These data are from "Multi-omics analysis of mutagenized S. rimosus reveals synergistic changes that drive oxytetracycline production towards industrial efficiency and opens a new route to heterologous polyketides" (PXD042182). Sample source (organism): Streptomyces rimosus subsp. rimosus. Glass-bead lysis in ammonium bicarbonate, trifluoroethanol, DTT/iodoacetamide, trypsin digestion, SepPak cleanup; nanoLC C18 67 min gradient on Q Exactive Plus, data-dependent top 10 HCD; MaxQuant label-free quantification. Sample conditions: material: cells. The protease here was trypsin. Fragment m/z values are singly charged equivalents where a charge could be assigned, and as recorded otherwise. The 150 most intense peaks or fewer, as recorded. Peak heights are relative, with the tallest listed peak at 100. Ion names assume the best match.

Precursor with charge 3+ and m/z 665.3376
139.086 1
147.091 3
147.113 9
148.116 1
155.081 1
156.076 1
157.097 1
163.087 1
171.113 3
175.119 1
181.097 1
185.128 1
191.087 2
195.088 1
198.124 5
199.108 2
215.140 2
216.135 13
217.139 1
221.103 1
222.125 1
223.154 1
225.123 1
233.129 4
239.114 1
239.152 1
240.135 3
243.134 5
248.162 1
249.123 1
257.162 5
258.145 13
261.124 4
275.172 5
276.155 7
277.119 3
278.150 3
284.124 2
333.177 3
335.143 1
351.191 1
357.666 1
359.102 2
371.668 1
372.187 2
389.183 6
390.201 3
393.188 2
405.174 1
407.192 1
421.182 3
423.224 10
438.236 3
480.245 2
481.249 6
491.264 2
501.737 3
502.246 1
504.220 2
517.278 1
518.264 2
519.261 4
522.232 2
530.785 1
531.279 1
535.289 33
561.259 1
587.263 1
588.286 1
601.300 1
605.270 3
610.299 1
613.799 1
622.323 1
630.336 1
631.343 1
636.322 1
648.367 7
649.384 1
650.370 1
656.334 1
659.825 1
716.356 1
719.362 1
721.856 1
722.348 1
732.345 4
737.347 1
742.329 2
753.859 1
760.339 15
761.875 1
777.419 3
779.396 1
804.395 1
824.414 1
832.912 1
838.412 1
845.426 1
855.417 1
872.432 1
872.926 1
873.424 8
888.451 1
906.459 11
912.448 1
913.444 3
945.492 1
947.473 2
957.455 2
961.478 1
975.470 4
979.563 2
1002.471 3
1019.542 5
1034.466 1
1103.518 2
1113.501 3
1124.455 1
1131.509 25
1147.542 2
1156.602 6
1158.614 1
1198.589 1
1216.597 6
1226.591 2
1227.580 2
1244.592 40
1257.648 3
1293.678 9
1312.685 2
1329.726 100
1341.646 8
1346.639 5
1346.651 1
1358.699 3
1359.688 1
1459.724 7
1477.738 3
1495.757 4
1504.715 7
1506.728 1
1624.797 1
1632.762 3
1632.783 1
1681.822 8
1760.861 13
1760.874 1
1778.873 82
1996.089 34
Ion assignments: 147.11 -> y1, 148.12 -> y1 iso1, 155.08 -> internal PG, 157.10 -> b3^2+, 198.12 -> b2-H2O, 199.11 -> b2-NH3, 215.14 -> internal IE-CO, 216.14 -> b2, 217.14 -> b2 iso1, 221.10 -> internal HT-H2O, 225.12 -> internal IE-H2O, 233.13 -> internal PY-CO, 239.11 -> internal HT, 243.13 -> internal IE, 257.16 -> y2-H2O, 258.15 -> y2-NH3, 261.12 -> internal PY, 275.17 -> y2, 284.12 -> internal PGE, 389.18 -> internal PYQ, 421.18 -> internal PGEH, 438.24 -> y3, 517.28 -> y4-H2O, 518.26 -> y4-NH3, 522.23 -> internal PGEHT, 535.29 -> y4, 631.34 -> y5-NH3, 648.37 -> y5, 721.86 -> b13-NH3^2+, 777.42 -> y6, 804.40 -> y13-NH3^2+, 838.41 -> b8, 888.45 -> y7-H2O, 906.46 -> y7, 947.47 -> a9, 957.46 -> b9-H2O, 975.47 -> b9, 1019.54 -> y8, 1156.60 -> y9, 1257.65 -> y10, 1346.64 -> b12, 1358.70 -> y11, 1459.72 -> b13, 1477.74 -> y12-H2O, 1495.76 -> y12, 1624.80 -> y13, 1681.82 -> y14, 1760.86 -> y15-H2O, 1778.87 -> y15
Candidate peptides:
* SKPGEHTTHIEELPYQK	firm
Modified residues: none
Theoretical neutral mass: 1992.9905 Da
Precursor mass error: +0.2 ppm
Matched intensity: 43%
Bonds covered: 15 of 16
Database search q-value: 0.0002
Protein match: Uncharacterized protein (SRIMR7_14960, A0ABY3YZH0)
Position in protein: 227-243
Order not fixed by the main ion series: S1-K2